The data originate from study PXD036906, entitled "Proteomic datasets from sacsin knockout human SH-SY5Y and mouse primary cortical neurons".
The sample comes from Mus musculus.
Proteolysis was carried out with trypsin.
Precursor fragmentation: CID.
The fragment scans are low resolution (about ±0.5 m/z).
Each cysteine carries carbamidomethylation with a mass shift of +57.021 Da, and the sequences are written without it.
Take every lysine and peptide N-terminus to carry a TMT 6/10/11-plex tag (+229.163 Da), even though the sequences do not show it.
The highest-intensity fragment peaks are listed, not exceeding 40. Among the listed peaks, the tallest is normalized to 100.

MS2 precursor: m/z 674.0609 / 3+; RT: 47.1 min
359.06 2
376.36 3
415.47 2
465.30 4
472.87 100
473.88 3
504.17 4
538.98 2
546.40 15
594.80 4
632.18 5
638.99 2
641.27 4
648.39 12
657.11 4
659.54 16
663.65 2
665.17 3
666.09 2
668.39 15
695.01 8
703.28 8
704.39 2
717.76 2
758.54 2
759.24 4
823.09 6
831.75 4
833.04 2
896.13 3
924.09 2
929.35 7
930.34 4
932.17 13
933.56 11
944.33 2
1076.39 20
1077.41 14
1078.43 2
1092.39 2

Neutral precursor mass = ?
Evaluating 3 × (m/z − 1.00728) gives 2019.161 Da.

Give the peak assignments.
b1	359.06
y6++	465.30
b4++	472.87
y2	504.17
b5++	546.40
b6++	594.80
y3	632.18
b7++	659.54
b8++	695.01
y4	703.28
y4 isotope	704.39
y6	929.35
y6 isotope	930.34
b4	944.33
y7	1076.39
y7 isotope	1077.41

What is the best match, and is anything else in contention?
1. EKLDFPEAQQK (confidence 0.99)

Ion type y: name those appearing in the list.
y2, y3, y4, y6 and y7.